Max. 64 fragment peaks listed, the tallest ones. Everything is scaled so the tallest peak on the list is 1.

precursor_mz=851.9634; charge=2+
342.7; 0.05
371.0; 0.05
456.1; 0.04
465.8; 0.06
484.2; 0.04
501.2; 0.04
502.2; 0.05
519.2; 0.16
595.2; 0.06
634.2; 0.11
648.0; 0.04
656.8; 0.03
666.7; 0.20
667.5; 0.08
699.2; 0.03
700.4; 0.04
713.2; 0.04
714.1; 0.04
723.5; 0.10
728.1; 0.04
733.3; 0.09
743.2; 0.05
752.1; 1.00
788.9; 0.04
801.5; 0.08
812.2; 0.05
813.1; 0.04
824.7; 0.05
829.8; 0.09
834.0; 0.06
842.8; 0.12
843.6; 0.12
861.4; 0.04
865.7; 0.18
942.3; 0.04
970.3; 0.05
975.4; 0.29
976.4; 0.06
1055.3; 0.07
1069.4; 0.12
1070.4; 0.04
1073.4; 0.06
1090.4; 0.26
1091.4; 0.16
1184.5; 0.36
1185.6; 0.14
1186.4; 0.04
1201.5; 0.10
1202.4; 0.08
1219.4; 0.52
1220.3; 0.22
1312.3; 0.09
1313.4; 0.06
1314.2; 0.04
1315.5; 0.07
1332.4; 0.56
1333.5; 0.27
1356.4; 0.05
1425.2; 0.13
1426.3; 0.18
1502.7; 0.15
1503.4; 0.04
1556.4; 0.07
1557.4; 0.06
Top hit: TVGIIEDNKVDQIMK
Estimated probability: 99%
Mods: none | Formula: C73H127N19O25S | Calculated monoisotopic mass: 1701.8971 Da | Precursor error: +8.9 ppm | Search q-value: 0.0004 | Source protein: Aldehyde-alcohol dehydrogenase (C8U37_1337, A0A2T5I843) | Position in protein: 97-111 | Species: Trichococcus patagoniensis | Measured neutral mass: 1701.912 Da | Stretches of unproven order: I13-K15
Fragment matches:
- 519.2: y4
- 634.2: y5
- 733.3: y6
- 861.4: y7
- 975.4: y8
- 1090.4: y9
- 1219.4: y10
- 1332.4: y11
- 666.7: y11++
- 723.5: y12++
- 1502.7: y13
- 752.1: y13++
- 801.5: y14++
- 371.0: b4
- 484.2: b5
- 728.1: b7
- 970.3: b9
- 1069.4: b10
- 1184.5: b11
- 1312.3: b12
- 501.2: y4-H2O
- 502.2: y4-NH3
- 1073.4: y9-NH3
- 1201.5: y10-H2O
- 1315.5: y11-NH3
- 595.2: b6-H2O
- 456.1: a5
- 942.3: a9
- 842.8: parent-H2O++
- 976.4: y8 isotope
- 1070.4: b10 isotope
- 1091.4: y9 isotope
- 1185.6: b11 isotope
- 1202.4: y10-H2O isotope
- 1220.3: y10 isotope
- 1313.4: b12 isotope
- 1333.5: y11 isotope

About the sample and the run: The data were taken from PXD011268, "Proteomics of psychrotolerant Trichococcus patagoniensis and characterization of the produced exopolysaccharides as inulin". This one is from Trichococcus patagoniensis. enzyme=trypsin. These are CID spectra acquired on LTQ Orbitrap. Expect fragment mass errors of up to 0.5 m/z.